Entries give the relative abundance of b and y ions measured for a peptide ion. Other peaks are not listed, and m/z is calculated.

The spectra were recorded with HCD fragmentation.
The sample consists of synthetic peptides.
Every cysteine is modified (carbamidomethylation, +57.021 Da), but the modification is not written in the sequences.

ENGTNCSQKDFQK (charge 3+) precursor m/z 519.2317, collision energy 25
147.113,5% [y1]
244.093,4% [b2]
275.171,1% [y2]
333.184,7% [y5(2+)]
397.214,1% [y6(2+)]
422.240,7% [y3]
440.730,15% [y7(2+)]
520.745,45% [y8(2+)]
537.267,6% [y4]
577.767,84% [y9(2+)]
628.290,24% [y10(2+)]
656.801,100% [y11(2+)]
665.362,3% [y5]
713.823,12% [y12(2+)]
793.420,1% [y6]
880.452,2% [y7]

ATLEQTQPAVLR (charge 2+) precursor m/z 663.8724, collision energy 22
173.092,5% [b2]
175.119,9% [y1]
286.176,5% [b3]
288.203,31% [y2]
387.271,5% [y3]
392.737,1% [y7(2+)]
415.219,21% [b4]
456.767,5% [y8(2+)]
458.309,2% [y4]
521.288,9% [y9(2+)]
543.277,17% [b5]
555.361,100% [y5]
577.830,29% [y10(2+)]
628.354,5% [y11(2+)]
644.325,15% [b6]
683.420,30% [y6]
772.384,28% [b7]
784.468,41% [y7]
869.436,1% [b8]
912.526,30% [y8]
940.473,2% [b9]
1039.542,9% [b10]
1041.569,16% [y9]
1152.626,3% [b11]
1154.653,3% [y10]

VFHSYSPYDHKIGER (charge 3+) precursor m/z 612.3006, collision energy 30
175.119,38% [y1]
181.095,5% [y3(2+)]
247.144,5% [b2]
361.183,16% [y3]
370.214,76% [y6(2+)]
384.203,49% [b3]
471.235,7% [b4]
474.267,61% [y4]
557.786,59% [y9(2+)]
601.302,38% [y10(2+)]
602.362,31% [y5]
682.833,27% [y11(2+)]
721.330,14% [b6]
726.349,100% [y12(2+)]
739.421,23% [y6]
794.879,46% [y13(2+)]
854.448,7% [y7]
868.413,12% [y14(2+)]
1096.473,14% [b9]
1114.564,14% [y9]

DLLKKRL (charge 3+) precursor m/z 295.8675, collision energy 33
132.102,1% [y1]
229.118,3% [b2]
272.700,40% [y4(2+)]
288.203,11% [y2]
329.242,70% [y5(2+)]
385.784,30% [y6(2+)]
416.298,80% [y3]
544.393,100% [y4]
657.477,22% [y5]

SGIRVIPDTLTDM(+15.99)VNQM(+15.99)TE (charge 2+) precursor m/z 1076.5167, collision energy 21
148.060,1% [y1]
249.108,1% [y2]
396.144,15% [y3]
414.246,3% [b4]
513.314,7% [b5]
524.202,10% [y4]
626.398,100% [b6]
638.245,17% [y5]
723.451,2% [b7]
737.313,5% [y6]
814.919,1% [b15(2+)]
838.478,8% [b8]
878.949,6% [b16(2+)]
884.349,7% [y7]
939.526,5% [b9]
947.948,3% [y16(2+)]
952.466,27% [b17(2+)]
999.376,6% [y8]
1002.990,18% [b18(2+)]
1004.490,2% [y17(2+)]
1052.610,15% [b10]
1100.423,9% [y9]
1153.658,8% [b11]
1213.508,3% [y10]
1268.684,7% [b12]
1314.555,3% [y11]
1415.720,3% [b13]
1429.582,1% [y12]
1514.788,12% [b14]
1526.635,32% [y13]
1628.831,5% [b15]
1639.719,1% [y14]
1738.787,1% [y15]
1756.890,4% [b16]

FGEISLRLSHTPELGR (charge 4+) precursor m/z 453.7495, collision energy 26
175.119,1% [y1]
205.097,15% [b2]
232.140,2% [y2]
286.164,40% [y5(2+)]
334.140,5% [b3]
336.687,10% [y6(2+)]
337.186,3% [y9(3+)]
345.224,9% [y3]
380.877,5% [b10(3+)]
389.219,1% [y10(3+)]
405.217,2% [y7(2+)]
414.559,4% [b11(3+)]
426.914,1% [y11(3+)]
447.224,1% [b4]
448.733,1% [y8(2+)]
455.925,4% [y12(3+)]
474.267,10% [y4]
489.925,1% [b13(3+)]
493.619,12% [y13(3+)]
536.634,20% [y14(3+)]
555.641,100% [y15(3+)]
570.812,7% [b10(2+)]
571.320,87% [y5]
583.325,1% [y10(2+)]
621.336,4% [b11(2+)]
639.867,3% [y11(2+)]
672.367,9% [y6]
683.383,21% [y12(2+)]
739.926,10% [y13(2+)]
809.426,1% [y7]
1003.557,3% [b9]

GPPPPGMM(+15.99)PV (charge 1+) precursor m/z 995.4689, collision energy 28
155.081,12% [b2]
215.139,4% [y2]
252.134,13% [b3]
349.187,21% [b4]
446.240,4% [b5]
503.261,6% [b6]
634.302,24% [b7]
647.289,14% [y6]
744.342,41% [y7]
781.337,34% [b8]
841.395,100% [y8]
938.447,9% [y9]

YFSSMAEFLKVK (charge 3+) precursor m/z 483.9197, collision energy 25
147.113,4% [y1]
244.184,1% [y4(2+)]
246.181,4% [y2]
311.139,13% [b2]
317.718,3% [y5(2+)]
374.276,5% [y3]
382.239,1% [y6(2+)]
398.171,1% [b3]
417.758,3% [y7(2+)]
483.278,12% [y8(2+)]
485.203,1% [b4]
487.360,6% [y4]
526.794,12% [y9(2+)]
570.310,100% [y10(2+)]
616.244,1% [b5]
634.429,12% [y5]
643.844,35% [y11(2+)]
687.281,1% [b6]
763.471,10% [y6]
816.323,1% [b7]
834.508,13% [y7]
965.549,4% [y8]
1052.581,2% [y9]
1139.613,1% [y10]

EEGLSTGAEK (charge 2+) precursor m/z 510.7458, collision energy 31
147.113,13% [y1]
259.092,9% [b2]
276.155,8% [y2]
316.114,4% [b3]
347.193,3% [y3]
353.193,2% [y7(2+)]
404.214,16% [y4]
446.225,1% [y9(2+)]
505.262,32% [y5]
592.294,100% [y6]
705.378,7% [y7]
762.399,45% [y8]
891.442,3% [y9]

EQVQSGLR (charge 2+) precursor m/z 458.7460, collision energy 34
175.119,31% [y1]
216.632,1% [y4(2+)]
258.108,26% [b2]
280.661,2% [y5(2+)]
288.203,7% [y2]
330.195,1% [y6(2+)]
345.224,29% [y3]
357.177,2% [b3]
432.257,100% [y4]
560.315,80% [y5]
659.383,95% [y6]
787.442,2% [y7]